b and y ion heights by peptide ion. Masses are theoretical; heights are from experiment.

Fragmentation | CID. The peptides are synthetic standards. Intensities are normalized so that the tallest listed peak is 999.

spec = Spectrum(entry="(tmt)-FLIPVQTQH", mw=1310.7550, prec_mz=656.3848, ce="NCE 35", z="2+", Mz=[284.1353,377.2386,385.1830,490.3227,513.2416,603.4067,612.3100,700.4595,709.3628,799.5280,822.4468,927.5865,935.5309,1028.6342,1156.6927], intensity=[30,70,120,180,50,999,30,20,420,240,40,260,40,170,509], annotation=["y2","b1","y3","b2","y4","b3","y5","b4","y6","b5","y7","b6","y8","b7","b8"])

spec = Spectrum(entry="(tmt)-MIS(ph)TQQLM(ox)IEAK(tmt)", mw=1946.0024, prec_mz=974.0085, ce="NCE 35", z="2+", Mz=[361.2107,376.2757,447.3128,474.2948,475.2831,576.3555,689.4395,742.3408,836.4749,870.3994,949.5590,998.4579,1077.6176,1111.5420,1205.6761,1306.7238,1371.6615,1473.7222,1500.7041,1571.7412], intensity=[250,999,749,500,125,500,375,125,250,999,250,250,250,250,125,500,250,250,250,250], annotation=["b1","y1","y2","b2","y6 2+","y3","y4","b4","y5","b5","y6","b6","y7","b7","y8","y9","b9","y10","b10","b11"])

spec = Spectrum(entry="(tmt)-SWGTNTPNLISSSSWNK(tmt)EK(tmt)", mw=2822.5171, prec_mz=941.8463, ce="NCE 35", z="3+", Mz=[317.2022,376.2757,431.7917,488.8132,503.2816,505.3183,560.3030,581.8528,625.3689,661.3507,668.8849,712.4009,755.9169,775.3936,812.4590,862.5762,869.0010,876.4413,926.0225,973.4941,974.5488,976.6191,1025.0726,1082.0941,1087.5370,1132.6179,1160.1104,1161.1287,1162.6985,1200.6211,1224.6316,1249.7305,1254.1683,1313.7051,1336.7626,1400.7372,1423.7946,1487.7692,1510.8265,1574.8011,1623.9106,1661.8333,1851.0376,1948.0905,1961.9554], intensity=[82,367,82,163,184,184,143,143,204,184,122,367,652,408,102,204,306,958,224,61,897,326,347,224,367,224,265,632,326,285,999,245,245,326,408,82,102,41,469,41,82,41,20,41,20], annotation=["b1","y1","y3 2+","y4 2+","b2","y2","b3","y5 2+","y6 2+","b4","y7 2+","y8 2+","y9 2+","b5","y10 2+","y3","y11 2+","b6","y12 2+","b7","y13 2+","y4","y14 2+","y15 2+","b8","y16 2+","b17 2+","y17 2+","y5","b9","b18 2+","y6","y18 2+","b10","y7","b11","y8","b12","y9","b13","y10","b14","y12","y13","b16"])

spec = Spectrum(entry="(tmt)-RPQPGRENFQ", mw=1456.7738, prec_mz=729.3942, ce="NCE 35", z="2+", Mz=[294.1448,386.2713,461.2826,483.3241,525.8040,536.7621,537.2303,582.8254,611.3827,656.3596,693.3315,708.4354,750.3529,765.4569,847.4057,921.5580,975.4643,1072.5171], intensity=[20,270,150,20,150,20,20,270,130,300,60,290,10,40,130,20,10,999], annotation=["y2","b1","b6 2+","b2","b7 2+","y9 2+","y4","b8 2+","b3","b9 2+","y5","b4","y6","b5","y7","b6","y8","y9"])

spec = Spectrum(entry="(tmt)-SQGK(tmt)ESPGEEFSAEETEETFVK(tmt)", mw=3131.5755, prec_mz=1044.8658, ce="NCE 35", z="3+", Mz=[317.2022,376.2757,430.2737,445.2608,475.3441,494.7950,502.2823,538.3110,586.8374,615.3481,622.4125,670.8428,679.8694,723.4603,744.3907,817.9249,823.4116,852.5028,859.5402,861.4410,887.9329,896.9595,952.4542,961.4808,980.9649,981.5454,988.5828,1026.0021,1029.4912,1073.0073,1075.6147,1076.5260,1082.5931,1137.5286,1141.0472,1205.5686,1211.6357,1229.6890,1256.0924,1316.1575,1329.6266,1340.6783,1344.6682,1358.7316,1379.1608,1408.6975,1411.7155,1487.7742,1498.7474,1634.8427,1645.8158,1721.8746,1774.8584,1792.9117,1921.9543,1960.9225], intensity=[10,270,20,20,230,210,30,120,30,60,260,20,350,390,539,430,20,619,70,380,180,230,60,999,290,370,230,420,100,20,210,340,410,20,549,420,310,20,260,80,430,270,60,100,629,20,190,190,220,70,110,20,90,20,20,10], annotation=["b1","y1","b4 2+","b2","y2","b5 2+","b3","b6 2+","b7 2+","b8 2+","y3","y9 2+","b9 2+","y4","b10 2+","b11 2+","y12 2+","y5","b4","b12 2+","y13 2+","b13 2+","y14 2+","b14 2+","y15 2+","y6","b5","b15 2+","y16 2+","y17 2+","b6","b16 2+","y7","y18 2+","b17 2+","b18 2+","y8","b8","b19 2+","y19 2+","b20 2+","y9","y20 2+","b9","b21 2+","y21 2+","y10","b10","y11","b11","y12","b12","y13","b13","b14","y15"])

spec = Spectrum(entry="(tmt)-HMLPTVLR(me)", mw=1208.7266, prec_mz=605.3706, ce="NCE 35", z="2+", Mz=[189.1346,300.1974,302.2187,354.7068,356.7394,367.2291,401.2871,405.2307,454.7649,498.2696,502.3347,511.3069,599.3875,611.3537,708.4064,712.4716,809.4541,843.5121,908.5225,1021.6066], intensity=[170,10,30,10,20,529,20,100,120,599,30,100,460,380,20,519,70,999,320,539], annotation=["y1","y5 2+","y2","b4 2+","y6 2+","b1","y3","b5 2+","b6 2+","b2","y4","b7 2+","y5","b3","b4","y6","b5","y7","b6","b7"])

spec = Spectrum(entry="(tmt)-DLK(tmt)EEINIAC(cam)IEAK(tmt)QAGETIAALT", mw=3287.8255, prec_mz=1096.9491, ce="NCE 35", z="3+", Mz=[593.8578,650.8793,707.4213,742.9399,815.5391,822.9552,879.4973,902.9874,944.0185,944.5817,979.5371,1052.0695,1158.1660,1222.1953,1257.7139,1286.2246,1350.7458,1401.2698,1402.8103,1457.8118,1493.3303,1528.8489], intensity=[83,250,333,416,333,250,83,83,333,250,333,83,500,333,999,83,666,167,83,416,333,416], annotation=["b6 2+","b7 2+","b8 2+","b9 2+","b3","b10 2+","b11 2+","y15 2+","b12 2+","b4","b13 2+","y18 2+","b14 2+","b15 2+","b16 2+","b17 2+","b18 2+","b19 2+","y12","b20 2+","b21 2+","b22 2+"])

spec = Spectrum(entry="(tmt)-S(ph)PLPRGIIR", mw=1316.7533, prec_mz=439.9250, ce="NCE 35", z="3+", Mz=[175.1190,356.2348,397.1686,401.2871,412.7769,458.3085,461.3033,515.7860,572.3281,607.3054], intensity=[40,939,380,140,10,20,999,20,60,340], annotation=["y1","y6 2+","b1","y3","y7 2+","y4","y8 2+","b7 2+","b8 2+","b3"])

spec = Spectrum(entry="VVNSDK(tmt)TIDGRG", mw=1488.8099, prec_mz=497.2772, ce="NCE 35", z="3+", Mz=[199.1441,289.1619,313.1870,400.2191,404.1888,436.7556,487.2794,488.2929,515.2460,517.2729,543.8215,545.8063,589.3223,601.3349,618.3206,646.3438,695.8781], intensity=[70,40,30,30,240,120,50,320,20,70,150,80,140,30,90,999,60], annotation=["b2","y3","b3","b4","y4","b6 2+","b7 2+","y7 2+","b5","y5","b8 2+","y8 2+","y9 2+","b9 2+","y6","y10 2+","y11 2+"])

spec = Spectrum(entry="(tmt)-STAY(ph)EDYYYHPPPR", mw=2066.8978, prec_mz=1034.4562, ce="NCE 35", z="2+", Mz=[317.2022,369.2245,418.2499,466.2773,489.2870,603.3362,604.2802,668.8015,732.3167,766.3995,790.3163,801.8212,825.8348,850.3476,861.3593,876.3587,898.8740,929.4628,947.4003,976.3862,1092.5261,1139.4496,1207.5531,1302.5129,1336.5957,1465.5762,1579.6254,1602.6351,1650.6625,1699.6879,1751.7101,1796.7406,1893.7935], intensity=[20,40,30,500,40,140,30,20,50,80,50,30,30,20,80,30,50,120,50,999,639,40,110,100,30,100,30,360,20,10,30,20,10], annotation=["b1","y3","b2","y4","b3","y5","y9 2+","y10 2+","b4","y6","y11 2+","b10 2+","y12 2+","b11 2+","b5","y13 2+","b12 2+","y7","b13 2+","b6","y8","b7","y9","b8","y10","b9","y11","b10","y12","b11","y13","b12","b13"])

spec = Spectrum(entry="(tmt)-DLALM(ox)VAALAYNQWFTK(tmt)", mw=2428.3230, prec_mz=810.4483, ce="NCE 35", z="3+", Mz=[376.2757,458.2812,477.3234,526.7900,529.3184,608.3217,624.3918,642.4024,643.8402,700.3822,735.9008,771.4193,789.4378,888.5062,894.4713,938.5297,959.5433,1030.5804,1052.5726,1143.6646,1214.7017,1215.6360,1286.6731,1377.7649,1491.8079], intensity=[651,43,564,43,130,781,695,87,130,130,130,174,999,87,130,217,174,217,217,260,217,304,87,87,43], annotation=["y1","b2","y2","y6 2+","b3","y7 2+","y3","b4","y8 2+","y9 2+","y10 2+","y11 2+","b5","b6","y13 2+","y5","b7","b8","y6","b9","b10","y7","y8","b11","b12"])

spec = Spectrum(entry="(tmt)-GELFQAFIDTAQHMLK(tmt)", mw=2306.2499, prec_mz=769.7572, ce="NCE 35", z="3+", Mz=[287.1917,376.2757,379.2332,416.2343,443.2625,478.7811,489.3598,529.3184,586.8184,620.4003,643.3604,676.3867,716.8947,752.4132,757.4592,804.4453,844.4357,875.4824,885.5178,889.9767,909.9559,946.5187,956.5549,966.4980,1011.0400,1022.5508,1057.6025,1135.6349,1172.6295,1250.6619,1285.7136,1351.7096,1422.7467,1503.8191,1550.8052], intensity=[20,350,270,80,30,60,929,639,130,999,70,180,40,250,749,130,629,460,240,20,599,70,120,380,10,400,90,220,120,420,30,40,120,10,200], annotation=["b1","y1","y4 2+","b2","y5 2+","y6 2+","y2","b3","y8 2+","y3","y9 2+","b4","y10 2+","y11 2+","y4","b5","b13 2+","b6","y5","y13 2+","b14 2+","y14 2+","y6","b15 2+","y15 2+","b7","y7","b8","y8","b9","y9","b10","b11","y11","b12"])

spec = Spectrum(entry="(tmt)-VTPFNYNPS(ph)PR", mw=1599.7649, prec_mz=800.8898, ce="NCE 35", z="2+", Mz=[272.1717,329.2386,430.2863,439.1701,464.1896,527.3391,536.2228,537.7239,586.2502,636.7740,650.2657,674.4075,788.4504,813.3291,927.3720,951.5137,1065.5566,1074.4404,1162.6094,1171.4932,1272.5409,1329.6078,1426.6605], intensity=[380,250,240,100,30,110,280,70,110,100,60,180,110,40,70,110,999,180,30,140,120,60,80], annotation=["y2","b1","b2","y3","y7 2+","b3","y4","y8 2+","y9 2+","y10 2+","y5","b4","b5","y6","y7","b6","b7","y8","b8","y9","y10","b9","b10"])